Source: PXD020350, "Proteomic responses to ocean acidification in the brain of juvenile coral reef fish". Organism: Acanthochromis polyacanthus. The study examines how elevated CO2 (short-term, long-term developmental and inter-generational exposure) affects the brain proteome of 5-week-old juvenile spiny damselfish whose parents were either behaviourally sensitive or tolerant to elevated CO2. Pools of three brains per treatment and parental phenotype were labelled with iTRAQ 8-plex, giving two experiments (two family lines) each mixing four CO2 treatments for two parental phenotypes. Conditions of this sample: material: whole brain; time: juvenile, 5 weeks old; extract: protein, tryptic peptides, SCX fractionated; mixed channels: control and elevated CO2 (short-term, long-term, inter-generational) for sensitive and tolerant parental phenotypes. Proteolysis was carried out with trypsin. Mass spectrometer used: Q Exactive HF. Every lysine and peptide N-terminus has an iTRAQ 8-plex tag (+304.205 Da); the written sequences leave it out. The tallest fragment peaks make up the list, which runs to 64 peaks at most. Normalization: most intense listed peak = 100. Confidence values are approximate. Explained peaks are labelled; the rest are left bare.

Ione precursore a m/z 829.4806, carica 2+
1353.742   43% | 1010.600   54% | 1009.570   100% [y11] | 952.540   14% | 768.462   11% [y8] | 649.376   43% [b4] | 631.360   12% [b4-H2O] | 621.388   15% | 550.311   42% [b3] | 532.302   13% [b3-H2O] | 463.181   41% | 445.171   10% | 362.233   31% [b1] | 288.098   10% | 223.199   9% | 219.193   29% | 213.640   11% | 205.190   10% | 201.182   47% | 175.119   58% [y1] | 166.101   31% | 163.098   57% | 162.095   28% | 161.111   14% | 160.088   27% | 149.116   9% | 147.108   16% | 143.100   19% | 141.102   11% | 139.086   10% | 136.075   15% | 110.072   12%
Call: GTSVPGSPAAAIVAR (good)
PTMs: only the fixed ones
Chemical formula: C65[13C]7H124N21[15N]O22
Bonds covered: 5 of 14